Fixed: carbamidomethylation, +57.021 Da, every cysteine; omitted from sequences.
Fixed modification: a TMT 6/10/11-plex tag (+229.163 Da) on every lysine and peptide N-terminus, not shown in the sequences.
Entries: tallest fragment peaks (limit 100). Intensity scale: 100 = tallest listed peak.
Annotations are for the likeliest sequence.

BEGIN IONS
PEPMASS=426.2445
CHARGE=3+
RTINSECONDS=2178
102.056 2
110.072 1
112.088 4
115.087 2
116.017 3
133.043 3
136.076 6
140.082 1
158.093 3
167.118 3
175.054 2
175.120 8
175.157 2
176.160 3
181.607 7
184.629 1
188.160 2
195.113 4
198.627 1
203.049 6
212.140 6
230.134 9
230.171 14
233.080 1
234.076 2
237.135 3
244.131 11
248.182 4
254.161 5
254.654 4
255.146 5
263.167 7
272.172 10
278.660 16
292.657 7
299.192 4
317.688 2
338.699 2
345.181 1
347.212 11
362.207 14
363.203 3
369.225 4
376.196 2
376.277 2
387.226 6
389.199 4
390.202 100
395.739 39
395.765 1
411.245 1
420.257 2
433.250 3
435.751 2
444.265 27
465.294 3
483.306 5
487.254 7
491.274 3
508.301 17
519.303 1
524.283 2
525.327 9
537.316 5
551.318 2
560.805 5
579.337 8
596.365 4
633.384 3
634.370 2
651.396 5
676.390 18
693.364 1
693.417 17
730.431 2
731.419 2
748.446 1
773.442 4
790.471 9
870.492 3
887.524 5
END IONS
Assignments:
112.09,immonium R-NH3
133.04,immonium C(cam)
158.09,y1-NH3
167.12,internal PP-CO
175.12,y1
195.11,internal PP
230.17,tag ion
254.16,y2-H2O
254.65,y4-NH3 2+
255.15,y2-NH3
263.17,y4 2+
272.17,y2
338.70,y6-NH3 2+
347.21,y6 2+
362.21,a1
363.20,internal PPPA
387.23,y7-NH3 2+
390.20,b1
395.74,y7 2+
411.25,y3-NH3
435.75,y8-NH3 2+
444.27,y8 2+
487.25,b2
508.30,y4-NH3
519.30,internal PPAPR
525.33,y4
579.34,y5-NH3
596.37,y5
676.39,y6-NH3
693.42,y6
773.44,y7-NH3
790.47,y7
870.49,y8-NH3
887.52,y8
Peptide call: CPPPAPRPR (0.99)
Elemental formula: C53[13C]4H94N17[15N]O13S
Theoretical neutral mass: 1275.7073 Da
Error: +3.4 ppm
Intensity explained: 69%

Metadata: Proteolytic enzyme: trypsin. Spectra were acquired on Q Exactive HF.